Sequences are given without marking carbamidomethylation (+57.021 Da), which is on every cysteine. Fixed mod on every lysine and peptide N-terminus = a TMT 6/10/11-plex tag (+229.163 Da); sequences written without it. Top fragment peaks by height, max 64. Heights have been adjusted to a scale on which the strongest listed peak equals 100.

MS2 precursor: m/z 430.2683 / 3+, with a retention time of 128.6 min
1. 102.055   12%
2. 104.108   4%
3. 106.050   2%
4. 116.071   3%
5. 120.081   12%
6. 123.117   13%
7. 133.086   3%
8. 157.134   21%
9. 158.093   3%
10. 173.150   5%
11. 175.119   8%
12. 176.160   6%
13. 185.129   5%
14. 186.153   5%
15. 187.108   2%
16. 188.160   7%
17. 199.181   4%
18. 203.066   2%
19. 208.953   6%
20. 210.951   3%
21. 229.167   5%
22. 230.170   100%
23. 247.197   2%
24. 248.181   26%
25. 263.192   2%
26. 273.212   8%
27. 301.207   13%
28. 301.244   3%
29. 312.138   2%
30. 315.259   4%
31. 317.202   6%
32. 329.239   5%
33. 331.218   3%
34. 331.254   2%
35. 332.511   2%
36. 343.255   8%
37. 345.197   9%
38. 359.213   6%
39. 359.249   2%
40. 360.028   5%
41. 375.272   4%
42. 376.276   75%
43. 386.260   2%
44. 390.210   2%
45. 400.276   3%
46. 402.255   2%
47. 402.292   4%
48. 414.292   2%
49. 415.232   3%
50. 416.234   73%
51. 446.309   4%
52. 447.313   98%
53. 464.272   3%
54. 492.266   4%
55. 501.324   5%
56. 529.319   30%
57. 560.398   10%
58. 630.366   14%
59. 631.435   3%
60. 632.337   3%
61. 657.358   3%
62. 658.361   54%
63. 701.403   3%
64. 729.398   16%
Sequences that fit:
1. ADLEALAK [0.99]
Precursor error: +2.1 ppm
Matched intensity: 71%
Order not shown by the fragments: none
Peak annotations:
1. 102.055   12% [Imm-E]
2. 104.108   4% [n/a]
3. 106.050   2% [n/a]
4. 116.071   3% [n/a]
5. 120.081   12% [n/a]
6. 123.117   13% [n/a]
7. 133.086   3% [n/a]
8. 157.134   21% [internal AL-CO]
9. 158.093   3% [n/a]
10. 173.150   5% [n/a]
11. 175.119   8% [n/a]
12. 176.160   6% [n/a]
13. 185.129   5% [internal AL]
14. 186.153   5% [n/a]
15. 187.108   2% [n/a]
16. 188.160   7% [n/a]
17. 199.181   4% [n/a]
18. 203.066   2% [n/a]
19. 208.953   6% [n/a]
20. 210.951   3% [n/a]
21. 229.167   5% [n/a]
22. 230.170   100% [whole tag]
23. 247.197   2% [n/a]
24. 248.181   26% [n/a]
25. 263.192   2% [n/a]
26. 273.212   8% [a1+]
27. 301.207   13% [b1+]
28. 301.244   3% [n/a]
29. 312.138   2% [n/a]
30. 315.259   4% [n/a]
31. 317.202   6% [n/a]
32. 329.239   5% [n/a]
33. 331.218   3% [n/a]
34. 331.254   2% [n/a]
35. 332.511   2% [n/a]
36. 343.255   8% [n/a]
37. 345.197   9% [n/a]
38. 359.213   6% [n/a]
39. 359.249   2% [y1-NH3+]
40. 360.028   5% [n/a]
41. 375.272   4% [n/a]
42. 376.276   75% [y1+]
43. 386.260   2% [n/a]
44. 390.210   2% [n/a]
45. 400.276   3% [n/a]
46. 402.255   2% [n/a]
47. 402.292   4% [n/a]
48. 414.292   2% [n/a]
49. 415.232   3% [n/a]
50. 416.234   73% [b2+]
51. 446.309   4% [n/a]
52. 447.313   98% [y2+]
53. 464.272   3% [n/a]
54. 492.266   4% [n/a]
55. 501.324   5% [a3+]
56. 529.319   30% [b3+]
57. 560.398   10% [y3+]
58. 630.366   14% [a4+]
59. 631.435   3% [y4+]
60. 632.337   3% [n/a]
61. 657.358   3% [n/a]
62. 658.361   54% [b4+]
63. 701.403   3% [a5+]
64. 729.398   16% [b5+]

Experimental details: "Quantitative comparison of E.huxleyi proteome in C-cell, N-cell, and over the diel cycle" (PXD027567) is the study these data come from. The sample derives from Emiliania huxleyi. Protease: trypsin. Instrument and fragmentation method: Q Exactive HF, HCD.